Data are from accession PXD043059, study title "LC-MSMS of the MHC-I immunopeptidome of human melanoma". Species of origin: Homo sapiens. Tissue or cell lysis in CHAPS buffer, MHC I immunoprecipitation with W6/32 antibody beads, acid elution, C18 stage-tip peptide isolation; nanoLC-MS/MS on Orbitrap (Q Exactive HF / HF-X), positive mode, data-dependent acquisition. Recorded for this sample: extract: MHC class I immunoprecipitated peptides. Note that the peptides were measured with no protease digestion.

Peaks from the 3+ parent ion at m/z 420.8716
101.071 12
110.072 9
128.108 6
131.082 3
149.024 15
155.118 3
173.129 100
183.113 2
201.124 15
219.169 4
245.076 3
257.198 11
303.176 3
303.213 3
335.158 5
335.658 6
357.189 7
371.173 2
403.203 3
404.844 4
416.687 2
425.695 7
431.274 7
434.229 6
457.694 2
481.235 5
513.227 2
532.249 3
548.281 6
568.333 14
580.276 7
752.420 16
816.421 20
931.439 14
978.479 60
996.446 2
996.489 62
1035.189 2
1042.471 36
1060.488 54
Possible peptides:
* TVEDTM[Oxidation]HQRK 0.99
Modified residues: oxidation on M6; Calculated monoisotopic mass: 1259.5928 Da; Precursor error: +0.1 ppm; Matched intensity: 70%; Neutral mass: 1259.593 Da
Fragment matches:
ion	m/z
immonium Q	101.071
immonium H	110.072
a_2+	173.129
b_2-H2O+	183.113
b_2+	201.124
internal ED	245.076
y_2+	303.213
y_3+	431.274
y_9-CH4SO++	548.281
y_4+	568.333
y_9++	580.276
y_6-CH4SO+	752.420
y_6+	816.421
y_7+	931.439
y_8-CH4SO+	996.489
y_8-H2O+	1042.471
y_8+	1060.488